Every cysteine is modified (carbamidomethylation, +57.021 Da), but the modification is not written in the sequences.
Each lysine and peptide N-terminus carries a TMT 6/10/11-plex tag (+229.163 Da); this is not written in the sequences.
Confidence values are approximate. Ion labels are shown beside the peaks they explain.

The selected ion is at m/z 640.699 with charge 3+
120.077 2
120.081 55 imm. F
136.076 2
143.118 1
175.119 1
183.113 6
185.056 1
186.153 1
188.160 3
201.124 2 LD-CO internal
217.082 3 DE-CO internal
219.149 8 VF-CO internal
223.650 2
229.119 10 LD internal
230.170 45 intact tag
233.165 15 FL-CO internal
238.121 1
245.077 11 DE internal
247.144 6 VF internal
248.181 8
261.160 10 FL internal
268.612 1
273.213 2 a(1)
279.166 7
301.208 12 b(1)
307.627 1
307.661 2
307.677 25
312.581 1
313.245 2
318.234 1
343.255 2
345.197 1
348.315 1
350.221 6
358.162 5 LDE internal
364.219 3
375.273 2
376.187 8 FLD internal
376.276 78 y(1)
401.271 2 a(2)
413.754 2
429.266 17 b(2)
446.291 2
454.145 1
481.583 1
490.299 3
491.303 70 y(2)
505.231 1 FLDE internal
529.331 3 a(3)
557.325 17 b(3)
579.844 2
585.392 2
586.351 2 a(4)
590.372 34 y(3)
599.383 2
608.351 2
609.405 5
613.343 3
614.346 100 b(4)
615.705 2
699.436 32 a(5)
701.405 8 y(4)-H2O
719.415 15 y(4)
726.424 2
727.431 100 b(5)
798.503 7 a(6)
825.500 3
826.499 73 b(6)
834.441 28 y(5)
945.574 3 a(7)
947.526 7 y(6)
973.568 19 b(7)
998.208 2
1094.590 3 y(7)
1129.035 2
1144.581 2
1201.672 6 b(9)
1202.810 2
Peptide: AQQGIVFLDEVDK
Confidence in the match: 99%
Other contenders: n/a
Modified residues: only the fixed ones
Elemental formula: C81[13C]8H144N18[15N]2O26
Calculated mass: 1919.0770 Da
Backbone bonds with an ion: 12 of 12
Protein match: ATP-dependent clpX-like chaperone, mitochondrial (CLPX, O76031)

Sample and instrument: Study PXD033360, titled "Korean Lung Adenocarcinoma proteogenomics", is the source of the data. The material is from Homo sapiens. Recorded for this sample: material: lung tissue; clinical group: never-smoker lung adenocarcinoma without EGFR or ALK alteration; extract: tryptic peptides, high-pH reversed-phase fraction, global proteome; fraction: 12. Peptides were generated by digestion with trypsin. Instrument = Q Exactive; fragmentation = HCD.